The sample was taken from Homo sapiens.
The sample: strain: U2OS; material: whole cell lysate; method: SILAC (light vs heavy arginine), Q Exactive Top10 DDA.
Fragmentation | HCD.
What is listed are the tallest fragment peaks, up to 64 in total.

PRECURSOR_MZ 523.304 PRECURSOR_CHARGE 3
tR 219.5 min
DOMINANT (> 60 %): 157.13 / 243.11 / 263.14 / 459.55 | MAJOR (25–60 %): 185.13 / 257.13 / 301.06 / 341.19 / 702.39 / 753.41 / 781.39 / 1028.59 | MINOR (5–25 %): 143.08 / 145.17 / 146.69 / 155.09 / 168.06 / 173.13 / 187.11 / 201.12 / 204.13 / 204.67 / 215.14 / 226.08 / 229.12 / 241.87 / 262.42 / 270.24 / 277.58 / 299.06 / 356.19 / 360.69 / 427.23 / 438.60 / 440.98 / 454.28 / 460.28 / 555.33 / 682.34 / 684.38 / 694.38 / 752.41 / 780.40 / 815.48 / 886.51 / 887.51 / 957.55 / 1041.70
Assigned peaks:
157.13,a(2)
185.13,b(2)
187.11,y(2)-NH3
204.13,y(2)
341.19,y(3)
356.19,int. INQ
427.23,b(4)
454.28,y(4)
555.33,y(5)
684.38,y(6)-H2O
702.39,y(6)
815.48,y(7)
886.51,y(8)
957.55,y(9)
1028.59,y(10)
Top hit: AINQIAAALFTIHKG - 99%
Chemical formula: C72H118N20O19
Cleavages seen: 11 of 14
Source protein: Nck-associated protein 1 (NCKAP1, Q9Y2A7)
Measured neutral mass: 1566.890 Da